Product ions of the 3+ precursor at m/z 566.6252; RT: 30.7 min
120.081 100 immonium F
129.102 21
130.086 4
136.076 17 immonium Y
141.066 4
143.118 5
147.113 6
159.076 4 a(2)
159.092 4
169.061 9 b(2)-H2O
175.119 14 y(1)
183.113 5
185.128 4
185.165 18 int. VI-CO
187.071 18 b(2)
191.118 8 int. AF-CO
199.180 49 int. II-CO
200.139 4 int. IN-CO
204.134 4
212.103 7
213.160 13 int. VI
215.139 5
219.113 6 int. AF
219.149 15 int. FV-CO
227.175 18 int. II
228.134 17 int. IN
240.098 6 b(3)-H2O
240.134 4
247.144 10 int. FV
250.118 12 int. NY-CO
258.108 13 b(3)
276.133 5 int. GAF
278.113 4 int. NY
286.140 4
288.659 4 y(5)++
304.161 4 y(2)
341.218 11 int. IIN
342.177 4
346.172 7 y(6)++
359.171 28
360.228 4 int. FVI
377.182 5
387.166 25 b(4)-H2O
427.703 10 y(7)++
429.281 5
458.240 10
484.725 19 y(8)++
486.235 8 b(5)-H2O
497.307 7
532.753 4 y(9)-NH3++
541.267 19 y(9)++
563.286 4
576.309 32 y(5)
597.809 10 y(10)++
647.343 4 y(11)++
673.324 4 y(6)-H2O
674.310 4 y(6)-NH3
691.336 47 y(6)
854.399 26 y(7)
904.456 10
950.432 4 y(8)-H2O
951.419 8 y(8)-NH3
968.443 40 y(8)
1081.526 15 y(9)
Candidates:
#1 EGAFVIINYN[+0.9840]GSKER [0.99]
Error: +6.9 ppm | Bonds covered: 11 of 14 | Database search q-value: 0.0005 | Protein: 3-oxoacyl-[acyl-carrier-protein] reductase (fabG, C7G5L0) | Observed mass: 1696.854 Da

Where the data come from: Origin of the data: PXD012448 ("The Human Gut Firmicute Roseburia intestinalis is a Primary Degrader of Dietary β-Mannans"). Species: Roseburia intestinalis L1-82. The study asks how the gut Firmicute Roseburia intestinalis degrades dietary β-mannans. Cultures grown on YCFA with glucose or acetylated galactoglucomannan (AcGGM) as sole carbon source were compared by label-free proteomics of gel-fractionated proteins. Protease for the digest: trypsin. Precursors were fragmented using HCD; instrument: Q Exactive.